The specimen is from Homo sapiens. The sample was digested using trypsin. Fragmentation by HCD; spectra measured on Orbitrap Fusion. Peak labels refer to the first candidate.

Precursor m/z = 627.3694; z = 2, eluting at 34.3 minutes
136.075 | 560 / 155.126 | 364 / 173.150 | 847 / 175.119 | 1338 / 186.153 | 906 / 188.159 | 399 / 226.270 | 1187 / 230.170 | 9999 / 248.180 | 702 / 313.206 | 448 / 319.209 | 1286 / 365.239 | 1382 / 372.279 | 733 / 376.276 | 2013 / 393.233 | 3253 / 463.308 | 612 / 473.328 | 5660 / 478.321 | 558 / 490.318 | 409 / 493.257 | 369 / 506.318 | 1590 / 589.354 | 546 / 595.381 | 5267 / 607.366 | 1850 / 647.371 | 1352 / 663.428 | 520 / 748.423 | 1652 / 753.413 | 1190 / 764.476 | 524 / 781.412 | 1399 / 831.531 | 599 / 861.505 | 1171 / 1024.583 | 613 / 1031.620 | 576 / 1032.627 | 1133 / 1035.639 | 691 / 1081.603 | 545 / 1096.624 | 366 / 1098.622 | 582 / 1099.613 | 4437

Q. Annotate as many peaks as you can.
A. 376.276 [y1+ +K[TMT6plex]]; 463.308 [y2+ +S]; 748.423 [y5+ +GMP]; 861.505 [y6+ +L]; 393.233 [b1+ +[TMT6plex]-Y]; 506.318 [b2+ +L]; 365.239 [a1+]; 478.321 [a2+]; 136.075 [immonium Y]; 230.170 [tag ion]

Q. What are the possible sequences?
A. [TMT6plex]-YLGMPSK[TMT6plex]
Estimated probability: 85%

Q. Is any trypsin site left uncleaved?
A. No.